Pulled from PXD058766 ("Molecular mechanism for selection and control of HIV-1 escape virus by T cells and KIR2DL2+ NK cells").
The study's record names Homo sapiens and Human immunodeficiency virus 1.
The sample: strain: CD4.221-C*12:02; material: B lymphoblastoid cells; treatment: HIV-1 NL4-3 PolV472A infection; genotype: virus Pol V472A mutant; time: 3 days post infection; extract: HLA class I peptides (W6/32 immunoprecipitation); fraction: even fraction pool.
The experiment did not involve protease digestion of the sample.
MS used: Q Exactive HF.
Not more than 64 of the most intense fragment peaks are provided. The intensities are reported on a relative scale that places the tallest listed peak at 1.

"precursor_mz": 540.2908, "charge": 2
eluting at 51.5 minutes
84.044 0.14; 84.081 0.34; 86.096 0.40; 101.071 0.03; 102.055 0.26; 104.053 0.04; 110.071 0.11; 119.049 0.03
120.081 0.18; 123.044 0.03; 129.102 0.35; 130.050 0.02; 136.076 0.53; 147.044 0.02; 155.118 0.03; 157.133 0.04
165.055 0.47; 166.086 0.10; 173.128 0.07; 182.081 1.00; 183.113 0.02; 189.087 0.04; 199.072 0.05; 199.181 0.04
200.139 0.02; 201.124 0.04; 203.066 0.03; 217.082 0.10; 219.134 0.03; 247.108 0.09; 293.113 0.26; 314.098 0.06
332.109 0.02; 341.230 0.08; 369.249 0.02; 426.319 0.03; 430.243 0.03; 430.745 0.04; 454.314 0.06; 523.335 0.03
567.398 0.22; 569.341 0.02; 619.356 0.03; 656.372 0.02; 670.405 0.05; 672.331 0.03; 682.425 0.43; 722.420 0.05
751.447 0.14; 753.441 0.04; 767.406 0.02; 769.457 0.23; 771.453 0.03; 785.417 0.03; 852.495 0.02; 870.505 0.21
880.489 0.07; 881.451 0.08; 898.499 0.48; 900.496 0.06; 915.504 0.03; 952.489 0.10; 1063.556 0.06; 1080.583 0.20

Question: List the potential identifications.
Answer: LARIIDSEY [99%]

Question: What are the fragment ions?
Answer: 182.081 is y1; 341.230 is b3; 454.314 is b4; 567.398 is b5; 682.425 is b6; 769.457 is b7; 898.499 is b8; 293.113 is y2-H2O; 751.447 is b7-H2O; 880.489 is b8-H2O; 157.133 is a2; 426.319 is a4; 870.505 is a8; 189.087 is SE-CO internal; 199.072 is SE-H2O internal; 203.066 is DS internal; 217.082 is SE internal; 314.098 is DSE-H2O internal; 332.109 is DSE internal; 84.044 is immonium E-H2O; 86.096 is immonium L/I; 102.055 is immonium E; 136.076 is immonium Y
Probable co-eluting peptide: KAFDRPSLF, 2+, precursor 540.80. Ions: 166.086 is y1; 200.139 is b2; 619.356 is y5; 881.451 is y7; 915.504 is b8; 952.489 is y8